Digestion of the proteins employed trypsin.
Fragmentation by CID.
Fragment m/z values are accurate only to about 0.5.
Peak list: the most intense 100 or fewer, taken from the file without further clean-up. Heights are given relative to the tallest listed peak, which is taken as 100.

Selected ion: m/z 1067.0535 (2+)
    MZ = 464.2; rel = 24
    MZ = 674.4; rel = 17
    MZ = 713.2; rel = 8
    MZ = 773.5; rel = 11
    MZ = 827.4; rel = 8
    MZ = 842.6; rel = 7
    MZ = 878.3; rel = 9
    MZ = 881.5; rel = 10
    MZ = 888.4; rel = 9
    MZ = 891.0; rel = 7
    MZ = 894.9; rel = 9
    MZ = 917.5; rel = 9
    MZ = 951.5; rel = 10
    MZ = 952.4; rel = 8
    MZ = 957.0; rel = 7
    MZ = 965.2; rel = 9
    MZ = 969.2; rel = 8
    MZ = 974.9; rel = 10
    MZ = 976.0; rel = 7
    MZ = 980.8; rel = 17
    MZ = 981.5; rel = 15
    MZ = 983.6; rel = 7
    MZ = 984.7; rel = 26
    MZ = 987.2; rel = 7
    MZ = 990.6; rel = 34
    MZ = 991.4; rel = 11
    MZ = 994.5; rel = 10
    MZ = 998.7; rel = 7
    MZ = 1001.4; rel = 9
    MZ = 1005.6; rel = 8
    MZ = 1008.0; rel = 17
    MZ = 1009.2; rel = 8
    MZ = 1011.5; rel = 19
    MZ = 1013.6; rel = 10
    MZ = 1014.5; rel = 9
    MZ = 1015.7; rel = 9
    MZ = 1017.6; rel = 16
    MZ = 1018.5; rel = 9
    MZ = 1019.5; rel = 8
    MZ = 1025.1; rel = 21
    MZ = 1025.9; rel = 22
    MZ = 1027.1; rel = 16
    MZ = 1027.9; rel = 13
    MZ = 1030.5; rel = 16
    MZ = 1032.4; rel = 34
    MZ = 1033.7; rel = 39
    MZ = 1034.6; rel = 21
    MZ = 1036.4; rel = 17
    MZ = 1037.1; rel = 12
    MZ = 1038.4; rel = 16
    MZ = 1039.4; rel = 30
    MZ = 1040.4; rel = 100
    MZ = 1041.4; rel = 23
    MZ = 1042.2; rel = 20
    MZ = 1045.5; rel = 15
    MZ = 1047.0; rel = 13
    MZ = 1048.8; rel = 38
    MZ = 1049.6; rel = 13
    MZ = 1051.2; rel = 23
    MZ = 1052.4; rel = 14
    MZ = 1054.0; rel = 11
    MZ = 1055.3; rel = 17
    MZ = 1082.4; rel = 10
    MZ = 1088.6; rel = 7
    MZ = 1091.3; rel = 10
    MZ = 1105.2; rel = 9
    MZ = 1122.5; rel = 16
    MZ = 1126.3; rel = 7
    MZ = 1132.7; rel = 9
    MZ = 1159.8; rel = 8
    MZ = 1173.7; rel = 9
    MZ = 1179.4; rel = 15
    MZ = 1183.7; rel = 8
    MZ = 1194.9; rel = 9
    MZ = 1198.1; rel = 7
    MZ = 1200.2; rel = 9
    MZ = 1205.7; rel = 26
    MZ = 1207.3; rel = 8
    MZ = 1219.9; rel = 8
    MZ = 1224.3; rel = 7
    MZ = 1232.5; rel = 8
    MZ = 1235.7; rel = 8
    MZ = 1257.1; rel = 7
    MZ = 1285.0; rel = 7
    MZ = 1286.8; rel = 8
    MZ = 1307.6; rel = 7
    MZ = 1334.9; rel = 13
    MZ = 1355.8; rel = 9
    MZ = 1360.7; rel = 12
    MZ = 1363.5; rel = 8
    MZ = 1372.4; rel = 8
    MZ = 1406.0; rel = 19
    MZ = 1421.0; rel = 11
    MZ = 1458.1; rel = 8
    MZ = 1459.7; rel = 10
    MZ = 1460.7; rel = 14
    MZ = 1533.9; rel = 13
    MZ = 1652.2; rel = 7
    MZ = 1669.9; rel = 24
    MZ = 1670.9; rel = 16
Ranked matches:
1) WAGGEVLNALAYDVPIPGYK | 99%
Modified residues: none; Theoretical neutral mass: 2132.0942 Da; Precursor error: -0.8 ppm; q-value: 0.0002; Observed mass: 2132.092 Da; Stretches of unproven order: W1-V6, A11-Y12, P15-I16, P17-K20
Explained peaks: y4 at 464.2 | y6 at 674.4 | y7 at 773.5 | y8 at 888.4 | y10 at 1122.5 | y11 at 1235.7 | y14 at 1533.9 | b7 at 713.2 | b8 at 827.4 | b10 at 1011.5 | b13 at 1360.7 | b14 at 1459.7 | b16 at 1669.9 | b10-17 at 994.5 | b9-17 or y16(2+) at 881.5 | b16 13C at 1670.9